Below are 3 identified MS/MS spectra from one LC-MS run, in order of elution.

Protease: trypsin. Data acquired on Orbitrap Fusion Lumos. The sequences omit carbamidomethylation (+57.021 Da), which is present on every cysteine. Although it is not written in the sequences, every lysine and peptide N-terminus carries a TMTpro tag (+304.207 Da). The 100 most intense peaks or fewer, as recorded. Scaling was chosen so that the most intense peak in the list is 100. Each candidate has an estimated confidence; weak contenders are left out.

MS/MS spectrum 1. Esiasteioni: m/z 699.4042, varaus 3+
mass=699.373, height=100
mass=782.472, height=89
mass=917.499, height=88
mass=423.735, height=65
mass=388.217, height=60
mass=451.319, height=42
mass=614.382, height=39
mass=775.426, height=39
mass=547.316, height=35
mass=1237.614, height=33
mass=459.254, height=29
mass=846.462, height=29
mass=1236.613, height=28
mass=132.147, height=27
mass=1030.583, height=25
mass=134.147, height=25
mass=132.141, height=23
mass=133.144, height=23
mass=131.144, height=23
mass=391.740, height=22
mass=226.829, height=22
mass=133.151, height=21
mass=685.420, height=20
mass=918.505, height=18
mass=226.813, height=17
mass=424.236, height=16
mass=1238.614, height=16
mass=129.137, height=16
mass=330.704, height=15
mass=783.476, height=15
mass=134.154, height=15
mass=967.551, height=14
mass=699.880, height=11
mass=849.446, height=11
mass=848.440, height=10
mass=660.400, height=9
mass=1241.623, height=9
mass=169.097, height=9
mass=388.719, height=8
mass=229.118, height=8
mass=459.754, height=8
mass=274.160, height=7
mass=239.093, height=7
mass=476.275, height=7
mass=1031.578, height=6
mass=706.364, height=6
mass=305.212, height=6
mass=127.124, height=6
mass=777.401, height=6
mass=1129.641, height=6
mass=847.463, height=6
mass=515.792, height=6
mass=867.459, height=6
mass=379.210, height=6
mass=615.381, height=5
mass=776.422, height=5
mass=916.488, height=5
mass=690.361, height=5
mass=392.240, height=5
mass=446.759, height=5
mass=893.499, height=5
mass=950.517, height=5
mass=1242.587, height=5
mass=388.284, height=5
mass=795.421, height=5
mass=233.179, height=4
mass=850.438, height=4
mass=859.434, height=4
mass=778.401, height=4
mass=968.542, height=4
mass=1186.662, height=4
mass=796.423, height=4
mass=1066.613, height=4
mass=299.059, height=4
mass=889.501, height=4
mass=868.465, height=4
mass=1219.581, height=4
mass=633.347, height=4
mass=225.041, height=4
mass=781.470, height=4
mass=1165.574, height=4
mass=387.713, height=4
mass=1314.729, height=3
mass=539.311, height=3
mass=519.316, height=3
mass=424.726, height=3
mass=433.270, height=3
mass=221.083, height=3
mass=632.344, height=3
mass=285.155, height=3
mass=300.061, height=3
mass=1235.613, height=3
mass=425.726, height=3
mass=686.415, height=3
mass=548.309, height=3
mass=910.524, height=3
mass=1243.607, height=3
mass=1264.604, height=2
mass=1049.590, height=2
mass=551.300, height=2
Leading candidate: NGALN(+0.98)AAIVGQPAYK
Match probability: 99%
Ions assigned: {"127.12": "reporter", "129.14": "reporter", "131.14": "reporter", "132.14": "reporter", "132.15": "reporter", "133.14": "reporter", "133.15": "reporter", "134.15": "reporter", "134.15": "reporter", "169.10": "int PA", "229.12": "int LN(+0.98)", "285.16": "int VGQ", "305.21": "intact tag", "391.74": "y(4)++", "392.24": "y(4)++ 13C", "451.32": "y(1)", "459.25": "b(2)-NH3", "476.28": "b(2)", "519.32": "a(3)", "547.32": "b(3)", "614.38": "y(2)", "615.38": "y(2) 13C", "660.40": "b(4)", "685.42": "y(3)", "775.43": "b(5)", "776.42": "b(5) 13C", "782.47": "y(4)", "783.48": "y(4) 13C", "846.46": "b(6)", "847.46": "b(6) 13C", "889.50": "a(7)", "893.50": "y(5)-NH3", "910.52": "y(5)", "917.50": "b(7)", "918.51": "b(7) 13C", "950.52": "y(6)-NH3", "967.55": "y(6)", "1030.58": "b(8)", "1031.58": "b(8) 13C", "1049.59": "y(7)-NH3", "1066.61": "y(7)", "1129.64": "b(9)", "1186.66": "b(10)", "1314.73": "b(11)"}

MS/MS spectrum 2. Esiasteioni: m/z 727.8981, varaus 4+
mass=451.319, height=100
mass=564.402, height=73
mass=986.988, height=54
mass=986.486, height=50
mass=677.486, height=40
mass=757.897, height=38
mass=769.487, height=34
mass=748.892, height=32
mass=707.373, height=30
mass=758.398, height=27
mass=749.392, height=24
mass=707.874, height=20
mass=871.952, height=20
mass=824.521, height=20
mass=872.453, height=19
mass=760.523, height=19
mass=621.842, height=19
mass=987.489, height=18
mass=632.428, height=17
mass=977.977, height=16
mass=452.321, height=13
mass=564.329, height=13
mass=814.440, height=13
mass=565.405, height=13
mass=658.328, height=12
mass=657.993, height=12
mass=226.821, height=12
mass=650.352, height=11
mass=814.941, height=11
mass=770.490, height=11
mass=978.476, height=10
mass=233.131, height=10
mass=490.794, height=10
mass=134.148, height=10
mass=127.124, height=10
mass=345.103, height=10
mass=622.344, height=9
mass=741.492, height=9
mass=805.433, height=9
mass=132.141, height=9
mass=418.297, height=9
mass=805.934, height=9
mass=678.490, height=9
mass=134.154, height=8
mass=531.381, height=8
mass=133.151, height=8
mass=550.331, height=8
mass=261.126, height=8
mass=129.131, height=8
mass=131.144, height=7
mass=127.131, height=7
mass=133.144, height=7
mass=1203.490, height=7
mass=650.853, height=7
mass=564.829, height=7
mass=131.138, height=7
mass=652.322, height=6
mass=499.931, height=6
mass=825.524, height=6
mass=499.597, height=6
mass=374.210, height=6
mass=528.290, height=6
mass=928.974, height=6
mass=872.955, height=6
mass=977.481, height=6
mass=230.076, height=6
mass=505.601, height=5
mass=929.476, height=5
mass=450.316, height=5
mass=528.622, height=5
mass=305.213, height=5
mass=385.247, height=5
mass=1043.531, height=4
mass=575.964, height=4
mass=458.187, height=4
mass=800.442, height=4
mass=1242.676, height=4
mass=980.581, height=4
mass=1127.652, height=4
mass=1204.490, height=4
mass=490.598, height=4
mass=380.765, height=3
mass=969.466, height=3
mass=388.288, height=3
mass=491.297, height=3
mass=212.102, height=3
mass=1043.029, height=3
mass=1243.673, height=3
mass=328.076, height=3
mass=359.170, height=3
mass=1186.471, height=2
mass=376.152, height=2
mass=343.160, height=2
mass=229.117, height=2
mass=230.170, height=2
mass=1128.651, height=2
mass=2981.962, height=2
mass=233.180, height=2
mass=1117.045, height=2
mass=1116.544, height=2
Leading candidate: IITHPNFN(+0.98)GNTLDNDIM(+15.99)LIK
Match probability: 99%
Ions assigned: {"127.12": "reporter", "127.13": "reporter", "129.13": "reporter", "131.14": "reporter", "131.14": "reporter", "132.14": "reporter", "133.14": "reporter", "133.15": "reporter", "134.15": "reporter", "134.15": "reporter", "212.10": "int PN", "229.12": "int LD", "230.08": "int DN", "233.13": "int IM(+15.99)-CO", "261.13": "int IM(+15.99)", "305.21": "intact tag", "343.16": "int LDN", "345.10": "int DND", "359.17": "int PNF", "374.21": "int IM(+15.99)L", "376.15": "int DIM(+15.99)", "385.25": "b(4)++", "418.30": "b(1)", "451.32": "y(1)", "452.32": "y(1) 13C", "458.19": "int LDND", "490.79": "b(6)++", "491.30": "b(6)++ 13C", "531.38": "b(2)", "564.33": "b(7)++", "564.40": "y(2)", "564.83": "b(7)++ 13C", "565.41": "y(2) 13C", "621.84": "b(8)++", "622.34": "b(8)++ 13C", "632.43": "b(3)", "650.35": "b(9)++", "650.85": "b(9)++ 13C", "677.49": "y(3)", "678.49": "y(3) 13C", "707.37": "b(10)++", "707.87": "b(10)++ 13C", "741.49": "a(4)", "748.89": "b(11)-H2O++", "749.39": "b(11)-H2O++ 13C", "757.90": "b(11)++", "758.40": "b(11)++ 13C", "760.52": "y(4)-CH4SO", "769.49": "b(4)", "770.49": "b(4) 13C", "805.43": "y(11)++", "805.93": "y(11)++ 13C", "814.44": "b(12)++", "814.94": "b(12)++ 13C", "824.52": "y(4)", "825.52": "y(4) 13C", "871.95": "b(13)++", "872.45": "b(13)++ 13C", "872.96": "b(13)++ 13C2", "928.97": "b(14)++", "929.48": "b(14)++ 13C", "977.48": "b(15)-H2O++", "977.98": "b(15)-NH3++", "978.48": "b(15)-NH3++ 13C", "980.58": "b(6)", "986.49": "b(15)++", "986.99": "b(15)++ 13C", "987.49": "b(15)++ 13C2", "1043.03": "b(16)++", "1043.53": "b(16)++ 13C", "1116.54": "b(17)++", "1117.05": "b(17)++ 13C", "1127.65": "b(7)", "1128.65": "b(7) 13C", "1242.68": "b(8)", "1243.67": "b(8) 13C"}

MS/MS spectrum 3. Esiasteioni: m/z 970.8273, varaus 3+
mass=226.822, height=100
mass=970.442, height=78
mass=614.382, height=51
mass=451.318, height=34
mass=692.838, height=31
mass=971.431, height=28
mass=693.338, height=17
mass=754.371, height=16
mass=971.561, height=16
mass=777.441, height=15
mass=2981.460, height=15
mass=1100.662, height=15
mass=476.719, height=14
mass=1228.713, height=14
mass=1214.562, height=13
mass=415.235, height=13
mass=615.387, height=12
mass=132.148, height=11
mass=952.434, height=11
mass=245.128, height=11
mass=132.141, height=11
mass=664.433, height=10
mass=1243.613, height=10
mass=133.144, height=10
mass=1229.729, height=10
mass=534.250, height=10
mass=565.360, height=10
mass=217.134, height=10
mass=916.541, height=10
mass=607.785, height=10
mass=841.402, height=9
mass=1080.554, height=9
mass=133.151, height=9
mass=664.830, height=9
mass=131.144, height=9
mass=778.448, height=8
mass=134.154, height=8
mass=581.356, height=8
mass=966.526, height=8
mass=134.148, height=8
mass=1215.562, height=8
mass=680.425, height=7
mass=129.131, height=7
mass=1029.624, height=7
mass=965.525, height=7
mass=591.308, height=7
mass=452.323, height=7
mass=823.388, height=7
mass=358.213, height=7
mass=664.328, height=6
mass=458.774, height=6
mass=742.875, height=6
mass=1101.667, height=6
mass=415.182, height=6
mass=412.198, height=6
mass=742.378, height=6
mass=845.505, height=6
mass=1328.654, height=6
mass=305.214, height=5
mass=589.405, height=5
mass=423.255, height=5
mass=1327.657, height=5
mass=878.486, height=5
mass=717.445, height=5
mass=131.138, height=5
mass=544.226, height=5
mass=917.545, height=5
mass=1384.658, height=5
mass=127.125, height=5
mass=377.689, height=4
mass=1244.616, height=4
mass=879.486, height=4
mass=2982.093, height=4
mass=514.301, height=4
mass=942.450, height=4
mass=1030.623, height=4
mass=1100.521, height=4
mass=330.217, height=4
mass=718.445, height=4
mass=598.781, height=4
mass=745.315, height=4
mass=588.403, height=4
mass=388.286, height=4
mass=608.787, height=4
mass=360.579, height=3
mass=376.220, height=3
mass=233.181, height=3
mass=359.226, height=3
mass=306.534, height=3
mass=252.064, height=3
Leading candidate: N(+0.98)GNYSEPFLGVLAYDSTYYK
Match probability: 90%
Alternatives: NGN(+0.98)YSEPFLGVLAYDSTYYK (prob. 10%)
Ions assigned (first sequence): {"127.13": "reporter", "129.13": "reporter", "131.14": "reporter", "131.14": "reporter", "132.14": "reporter", "132.15": "reporter", "133.14": "reporter", "133.15": "reporter", "134.15": "reporter", "134.15": "reporter", "305.21": "intact tag", "358.21": "int PFL", "415.24": "int PFLG", "451.32": "y(1)", "452.32": "y(1) 13C", "514.30": "int PFLGV", "591.31": "b(3)", "614.38": "y(2)", "615.39": "y(2) 13C", "754.37": "b(4)", "777.44": "y(3)", "778.45": "y(3) 13C", "823.39": "b(5)-H2O", "841.40": "b(5)", "878.49": "y(4)", "879.49": "y(4) 13C", "952.43": "b(6)-H2O", "965.53": "y(5)", "966.53": "y(5) 13C", "1080.55": "y(6)", "1214.56": "b(8)", "1215.56": "b(8) 13C", "1243.61": "y(7)", "1244.62": "y(7) 13C", "1327.66": "b(9)", "1328.65": "b(9) 13C", "1384.66": "b(10)"}